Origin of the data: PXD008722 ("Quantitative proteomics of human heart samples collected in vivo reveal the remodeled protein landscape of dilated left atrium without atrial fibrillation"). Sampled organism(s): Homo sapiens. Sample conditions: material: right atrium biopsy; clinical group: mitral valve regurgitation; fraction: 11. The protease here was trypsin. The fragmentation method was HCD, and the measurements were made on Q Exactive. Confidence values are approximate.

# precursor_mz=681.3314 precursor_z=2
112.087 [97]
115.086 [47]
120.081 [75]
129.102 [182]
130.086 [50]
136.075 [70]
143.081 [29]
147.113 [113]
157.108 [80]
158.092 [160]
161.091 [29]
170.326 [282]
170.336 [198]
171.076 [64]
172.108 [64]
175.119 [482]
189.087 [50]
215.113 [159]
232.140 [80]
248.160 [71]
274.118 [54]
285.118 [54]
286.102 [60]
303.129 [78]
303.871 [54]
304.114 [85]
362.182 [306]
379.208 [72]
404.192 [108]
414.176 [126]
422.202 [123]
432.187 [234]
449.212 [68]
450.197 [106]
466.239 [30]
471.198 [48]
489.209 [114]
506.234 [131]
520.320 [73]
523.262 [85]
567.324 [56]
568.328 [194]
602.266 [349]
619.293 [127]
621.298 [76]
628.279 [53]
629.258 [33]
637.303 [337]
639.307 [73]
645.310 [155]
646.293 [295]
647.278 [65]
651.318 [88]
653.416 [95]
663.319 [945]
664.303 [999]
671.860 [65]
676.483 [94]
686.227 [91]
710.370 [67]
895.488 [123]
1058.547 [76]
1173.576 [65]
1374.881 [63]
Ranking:
- STDYGKYEGLTK (prob. 90%)
Mods: none; Chemical formula: C60H92N14O22; Calculated monoisotopic mass: 1360.6511 Da; Backbone bonds with an ion: 6 of 11; Taxon: Homo sapiens; Measured neutral mass: 1360.648 Da; Stretches of unproven order: S1-T2, G5-K6, Y7-L10
Explained peaks: 147.113 is y1 | 248.160 is y2 | 710.370 is y6 | 895.488 is y8 | 1058.547 is y9 | 1173.576 is y10 | 189.087 is b2 | 304.114 is b3 | 129.102 is y1-H2O | 130.086 is y1-NH3 | 171.076 is b2-H2O | 286.102 is b3-H2O | 161.091 is a2 | 136.075 is Imm-Y